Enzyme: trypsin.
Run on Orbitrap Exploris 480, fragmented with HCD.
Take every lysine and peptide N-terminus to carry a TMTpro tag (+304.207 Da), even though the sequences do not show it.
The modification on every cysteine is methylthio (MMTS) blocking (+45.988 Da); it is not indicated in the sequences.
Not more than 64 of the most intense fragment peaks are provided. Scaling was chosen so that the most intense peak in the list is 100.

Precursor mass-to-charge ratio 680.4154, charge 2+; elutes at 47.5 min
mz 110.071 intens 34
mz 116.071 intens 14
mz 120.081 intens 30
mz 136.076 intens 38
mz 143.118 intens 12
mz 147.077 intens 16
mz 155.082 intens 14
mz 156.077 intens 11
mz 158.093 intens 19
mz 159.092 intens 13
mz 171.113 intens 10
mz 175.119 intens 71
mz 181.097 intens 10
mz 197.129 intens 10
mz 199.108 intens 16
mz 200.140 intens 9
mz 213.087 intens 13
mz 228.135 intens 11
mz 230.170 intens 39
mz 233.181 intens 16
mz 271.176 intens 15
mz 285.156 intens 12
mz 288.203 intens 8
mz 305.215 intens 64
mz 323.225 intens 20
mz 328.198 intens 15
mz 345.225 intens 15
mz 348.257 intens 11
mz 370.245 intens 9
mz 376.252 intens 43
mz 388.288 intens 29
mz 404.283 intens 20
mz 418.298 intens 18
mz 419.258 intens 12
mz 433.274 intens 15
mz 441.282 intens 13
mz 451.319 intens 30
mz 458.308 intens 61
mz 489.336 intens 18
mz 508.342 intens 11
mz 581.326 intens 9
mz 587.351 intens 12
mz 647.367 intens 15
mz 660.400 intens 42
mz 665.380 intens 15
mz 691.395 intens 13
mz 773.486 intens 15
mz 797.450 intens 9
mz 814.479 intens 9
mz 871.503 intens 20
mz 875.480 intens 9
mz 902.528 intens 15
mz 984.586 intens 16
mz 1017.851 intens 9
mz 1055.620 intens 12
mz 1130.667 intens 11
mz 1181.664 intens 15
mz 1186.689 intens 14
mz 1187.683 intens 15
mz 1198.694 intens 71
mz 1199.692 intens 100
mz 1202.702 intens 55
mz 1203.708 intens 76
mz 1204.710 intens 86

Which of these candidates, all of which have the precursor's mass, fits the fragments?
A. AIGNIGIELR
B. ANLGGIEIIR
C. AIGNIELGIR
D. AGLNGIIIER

The answer is C.

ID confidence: 99%
Peaks accounted for: 175.119 y1, 305.215 tag ion, 458.308 y4, 376.252 b1, 660.400 b4, 871.503 y8, 158.093 y1-NH3, 489.336 b2, 984.586 y9, 773.486 b5, 271.176 y2-NH3, 328.198 y3-NH3, 345.225 y3, 902.528 b6, 441.282 y4-NH3, 587.351 y5, 285.156 internal-IGN, 348.257 a1, 814.479 y7, 797.450 y7-NH3, 288.203 y2